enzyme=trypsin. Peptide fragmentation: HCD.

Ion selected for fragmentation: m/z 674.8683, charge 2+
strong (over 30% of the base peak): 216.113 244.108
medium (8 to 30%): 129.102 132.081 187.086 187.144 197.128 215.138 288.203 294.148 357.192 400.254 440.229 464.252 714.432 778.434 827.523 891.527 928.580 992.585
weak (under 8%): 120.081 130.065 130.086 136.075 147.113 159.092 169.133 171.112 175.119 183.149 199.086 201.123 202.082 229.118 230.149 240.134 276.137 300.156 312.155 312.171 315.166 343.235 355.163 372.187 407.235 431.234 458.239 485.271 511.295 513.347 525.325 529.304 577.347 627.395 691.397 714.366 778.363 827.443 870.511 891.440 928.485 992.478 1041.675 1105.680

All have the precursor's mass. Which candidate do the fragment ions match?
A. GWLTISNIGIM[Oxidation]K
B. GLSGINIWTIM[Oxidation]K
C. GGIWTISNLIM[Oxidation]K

A, sequence GWLTISNIGIM[Oxidation]K. The matched b and y ions number 7 for A, 5 for B and 3 for C.

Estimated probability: 99%
Assigned peaks:
129.102  y_1-H2O
130.086  y_1-NH3
147.113  y_1
159.092  Imm-W
171.112  internal IG
187.144  internal LT-CO
197.128  internal LT-H2O
201.123  internal IS
202.082  internal SN
215.138  internal LT
216.113  a_2
230.149  y_2-CH4SO
244.108  b_2
276.137  y_2-H2O
294.148  y_2
315.166  internal ISN
343.235  y_3-CH4SO
357.192  b_3
372.187  internal SNIG
400.254  y_4-CH4SO
407.235  y_3
431.234  internal IGIM[Oxidation]
440.229  b_4-H2O
458.239  b_4
464.252  y_4